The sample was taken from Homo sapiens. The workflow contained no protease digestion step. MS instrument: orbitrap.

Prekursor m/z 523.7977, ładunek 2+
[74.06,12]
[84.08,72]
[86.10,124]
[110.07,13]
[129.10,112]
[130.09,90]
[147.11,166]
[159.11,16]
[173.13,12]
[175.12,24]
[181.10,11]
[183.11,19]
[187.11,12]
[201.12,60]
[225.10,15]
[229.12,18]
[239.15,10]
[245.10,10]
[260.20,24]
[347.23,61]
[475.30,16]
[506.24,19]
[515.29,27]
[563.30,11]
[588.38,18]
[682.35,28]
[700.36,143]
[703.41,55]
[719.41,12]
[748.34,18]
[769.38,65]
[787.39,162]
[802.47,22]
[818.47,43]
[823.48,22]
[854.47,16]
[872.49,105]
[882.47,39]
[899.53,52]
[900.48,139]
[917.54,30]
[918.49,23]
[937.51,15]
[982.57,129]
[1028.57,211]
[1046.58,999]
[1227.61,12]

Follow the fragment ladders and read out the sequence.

Precursor at m/z 523.7977 and 2+, hence neutral mass 1045.581 Da.

y ladder as read from the C-terminus, with water plus a proton (19.018) as the base:
y1 147.11: +128.09 = K
y2 260.20: +113.09 = L/I
y3 347.23: +87.03 = S
y5 563.30: +216.07 = a gap that may be D + T, or E + S (this step gives no order)
y6 719.41: +156.11 = R
y7 818.47: +99.06 = V
y8 917.54: +99.07 = V
From the end of the y ladder to the whole peptide (MH+): 129.05 = E

b ions, from the N-terminus, starting at a proton (1.007):
b2 229.12: +228.11 = a gap that may be D + L/I, or E + V, or M + P (this step gives no order)
b(n) 700.36: +471.24 = an unassigned stretch
b(n) 787.39: +87.03 = S
b(n) 900.48: +113.09 = L/I
End of the b ladder to MH+ - H2O: 128.10 = K

Reading, N- to C-terminus: EVVR[216.07]SLK (unresolved stretches are given as masses). L stands for leucine or isoleucine, which have the same mass.

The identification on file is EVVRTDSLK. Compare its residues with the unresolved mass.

TD weighs 216.075, for the gap of 216.07.
Peptide mass: 1045.577 Da (calculated).

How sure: 99%
Ions assigned: {"147.11": "y1 +K", "260.20": "y2 +L", "347.23": "y3 +S", "563.30": "y5 +TD", "719.41": "y6 +R", "818.47": "y7 +V", "917.54": "y8 +V", "229.12": "b2 +EV", "700.36": "b6", "787.39": "b7 +S", "900.48": "b8 +L", "129.10": "y1-H2O", "130.09": "y1-NH3", "899.53": "y8-H2O", "682.35": "b6-H2O", "769.38": "b7-H2O", "882.47": "b8-H2O", "201.12": "a2", "872.49": "a8", "1046.58": "parent", "74.06": "imm T", "84.08": "imm K-NH3", "86.10": "imm L/I"}
Probable co-eluting peptide: M(+15.99)PVDIAKTR (2+), giving y1 175.12, b2 245.10, y4 475.30, y5 588.38, y6 703.41, y7 802.47